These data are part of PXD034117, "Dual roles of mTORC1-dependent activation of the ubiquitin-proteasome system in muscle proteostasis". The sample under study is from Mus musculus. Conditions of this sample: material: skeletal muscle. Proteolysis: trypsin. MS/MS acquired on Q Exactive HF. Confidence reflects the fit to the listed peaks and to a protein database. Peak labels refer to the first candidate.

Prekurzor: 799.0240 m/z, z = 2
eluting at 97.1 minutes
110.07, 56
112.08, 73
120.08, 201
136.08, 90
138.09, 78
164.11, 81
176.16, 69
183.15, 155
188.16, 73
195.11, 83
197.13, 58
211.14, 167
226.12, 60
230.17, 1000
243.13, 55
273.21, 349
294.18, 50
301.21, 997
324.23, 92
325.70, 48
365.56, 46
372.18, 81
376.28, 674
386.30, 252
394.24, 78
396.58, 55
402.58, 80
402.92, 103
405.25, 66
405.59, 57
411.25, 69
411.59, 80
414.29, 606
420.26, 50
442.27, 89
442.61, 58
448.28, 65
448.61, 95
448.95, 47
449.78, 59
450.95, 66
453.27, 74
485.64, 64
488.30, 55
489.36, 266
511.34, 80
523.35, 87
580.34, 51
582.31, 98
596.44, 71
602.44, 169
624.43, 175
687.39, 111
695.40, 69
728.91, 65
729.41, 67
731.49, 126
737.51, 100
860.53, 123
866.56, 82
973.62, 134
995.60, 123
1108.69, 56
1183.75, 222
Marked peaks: y1 (376.28), y2 (489.36), y3 (602.44), y4 (731.49), y5 (860.53), y6 (973.62), y8 (1183.75), b1 (301.21), b2 (414.29), b3 (511.34), b4 (624.43), b5 (737.51), b6 (866.56), b7 (995.60), b8 (1108.69), a1 (273.21), a2 (386.30), a4 (596.44), internal LP-CO (183.15), internal LP (211.14), internal LE (243.13), internal LPI (324.23), internal LEE (372.18), internal PILE (453.27), internal PILEE (582.31), internal PILEEL (695.40), intact tag (230.17)
Assignment: [+229.1629]-ALPILEELLK[+229.1629], very strong
PTMs: a TMT 6/10/11-plex tag on the N-terminus and a TMT 6/10/11-plex tag on K10
Molecular formula: C70[13C]8H135N13[15N]2O19
Calculated monoisotopic mass: 1596.0268 Da
Precursor mass error: +4.2 ppm
Cleavages seen: 9 of 9
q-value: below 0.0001
Source protein: Protein O-mannosyl-transferase TMTC3 (Tmtc3, Q8BRH0)
Precursor neutral mass: 1596.033 Da
Stretches of unproven order: none